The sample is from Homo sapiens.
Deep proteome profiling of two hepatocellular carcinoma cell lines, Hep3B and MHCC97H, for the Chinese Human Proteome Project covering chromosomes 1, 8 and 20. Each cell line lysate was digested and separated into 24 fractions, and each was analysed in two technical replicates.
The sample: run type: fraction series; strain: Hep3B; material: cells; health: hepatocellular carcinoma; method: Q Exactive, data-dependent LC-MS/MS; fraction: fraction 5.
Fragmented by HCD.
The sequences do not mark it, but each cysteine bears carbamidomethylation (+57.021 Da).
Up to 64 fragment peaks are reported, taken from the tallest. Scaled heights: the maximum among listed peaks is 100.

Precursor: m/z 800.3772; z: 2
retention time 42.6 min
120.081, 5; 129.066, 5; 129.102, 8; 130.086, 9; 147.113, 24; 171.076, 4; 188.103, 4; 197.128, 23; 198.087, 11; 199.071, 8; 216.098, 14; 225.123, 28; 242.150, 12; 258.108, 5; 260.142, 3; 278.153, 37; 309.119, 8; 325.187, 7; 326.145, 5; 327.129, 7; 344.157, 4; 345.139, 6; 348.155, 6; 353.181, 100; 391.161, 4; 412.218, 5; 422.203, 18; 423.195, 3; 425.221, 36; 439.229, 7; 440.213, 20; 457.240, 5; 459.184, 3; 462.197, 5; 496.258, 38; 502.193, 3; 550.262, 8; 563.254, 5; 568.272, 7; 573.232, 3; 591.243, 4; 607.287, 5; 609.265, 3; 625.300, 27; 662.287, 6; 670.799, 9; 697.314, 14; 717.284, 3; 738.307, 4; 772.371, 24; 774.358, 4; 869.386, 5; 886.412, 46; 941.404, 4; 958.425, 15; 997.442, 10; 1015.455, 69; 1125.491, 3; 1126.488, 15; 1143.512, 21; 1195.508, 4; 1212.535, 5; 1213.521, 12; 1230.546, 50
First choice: QLQSQENFEAFMK (99%)
Chemical formula: C70H106N18O23S
Monoisotopic mass: 1598.7399 Da
Precursor mass error: -0.0 ppm
Explained intensity: 85%
Bonds covered: 11 of 12
Protein's organism: Homo sapiens
Precursor neutral mass: 1598.740 Da
Stretches of unproven order: Q1-L2
Marked peaks:
mz,ion
120.081,imm. F
129.102,y1-H2O+
130.086,y1-NH3+
147.113,y1+
188.103,QS-CO internal
198.087,QS-H2O internal
216.098,QS internal
225.123,b2-NH3+
242.150,b2+
258.108,QE internal
260.142,y2-H2O+
278.153,y2+
326.145,QSQ-H2O internal
327.129,SQE-H2O internal
344.157,QSQ internal
345.139,SQE internal
348.155,FEA internal
353.181,b3-NH3+
391.161,ENF internal
425.221,y3+
439.229,b4-H2O+
440.213,b4-NH3+
457.240,b4+
459.184,SQEN internal
462.197,NFEA internal
496.258,y4+
563.254,y9-H2O++
568.272,b5-NH3+
607.287,y5-H2O+
625.300,y5+
670.799,y11-H2O++
697.314,b6-NH3+
772.371,y6+
869.386,y7-NH3+
886.412,y7+
958.425,b8-NH3+
997.442,y8-H2O+
1015.455,y8+
1126.488,y9-NH3+
1143.512,y9+
1212.535,y10-H2O+
1213.521,y10-NH3+
1230.546,y10+